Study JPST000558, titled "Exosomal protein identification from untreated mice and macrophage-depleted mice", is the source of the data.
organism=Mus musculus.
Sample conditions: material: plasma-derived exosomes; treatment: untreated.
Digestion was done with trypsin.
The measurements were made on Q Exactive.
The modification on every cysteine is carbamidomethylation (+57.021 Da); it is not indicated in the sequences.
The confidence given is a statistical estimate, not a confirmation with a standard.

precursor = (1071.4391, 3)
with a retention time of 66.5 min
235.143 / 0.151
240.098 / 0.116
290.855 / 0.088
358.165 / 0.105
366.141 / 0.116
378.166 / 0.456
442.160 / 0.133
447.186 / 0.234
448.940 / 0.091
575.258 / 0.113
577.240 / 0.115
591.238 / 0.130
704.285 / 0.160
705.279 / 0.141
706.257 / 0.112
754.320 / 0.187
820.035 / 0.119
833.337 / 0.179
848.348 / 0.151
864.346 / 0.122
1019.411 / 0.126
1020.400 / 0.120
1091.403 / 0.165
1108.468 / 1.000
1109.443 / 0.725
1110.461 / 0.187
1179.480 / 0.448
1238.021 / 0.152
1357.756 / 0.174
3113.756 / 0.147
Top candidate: VYDYYETDEFTVEEYSAPFSDGSEQGNA
Conf.: about even, 60%
Runners-up: something unlisted (about even, 40%)
Precursor neutral mass: 3211.295 Da
Explained peaks:
864.346 → y9
1108.468 → y11 +PF
1179.480 → y12 +A
378.166 → b3 +VYD
704.285 → b5 +YY
833.337 → b6 +E
235.143 → a2
442.160 → int YDY
447.186 → int PFSD
591.238 → int PFSDGS